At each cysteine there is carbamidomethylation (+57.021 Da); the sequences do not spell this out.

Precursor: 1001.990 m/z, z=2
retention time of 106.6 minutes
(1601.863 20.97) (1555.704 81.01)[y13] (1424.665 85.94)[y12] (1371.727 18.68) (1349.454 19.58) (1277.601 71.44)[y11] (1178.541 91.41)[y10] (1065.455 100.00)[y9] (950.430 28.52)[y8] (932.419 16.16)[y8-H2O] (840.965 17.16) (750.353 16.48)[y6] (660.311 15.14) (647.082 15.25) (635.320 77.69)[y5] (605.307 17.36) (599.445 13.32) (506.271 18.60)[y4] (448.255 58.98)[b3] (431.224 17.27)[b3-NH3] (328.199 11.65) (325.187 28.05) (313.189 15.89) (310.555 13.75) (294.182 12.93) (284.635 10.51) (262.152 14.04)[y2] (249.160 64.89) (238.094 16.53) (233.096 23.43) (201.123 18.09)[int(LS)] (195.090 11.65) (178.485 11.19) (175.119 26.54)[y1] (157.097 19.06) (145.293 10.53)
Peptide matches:
* [Carbamyl]-YIKMFVLDEADEMLSR (confidence 90%)
Calculated mass: 2001.9540 Da
Matched intensity: 65%
Protein's organism: Homo sapiens
Neutral mass: 2001.965 Da
Residues the ladder does not order: Y1-K3, E9-A10, M13-L14

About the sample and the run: The sample was prepared from Homo sapiens. The sample: method: shotgun proteomics, Q Exactive. The proteins were cleaved with trypsin. The method of fragmentation was HCD.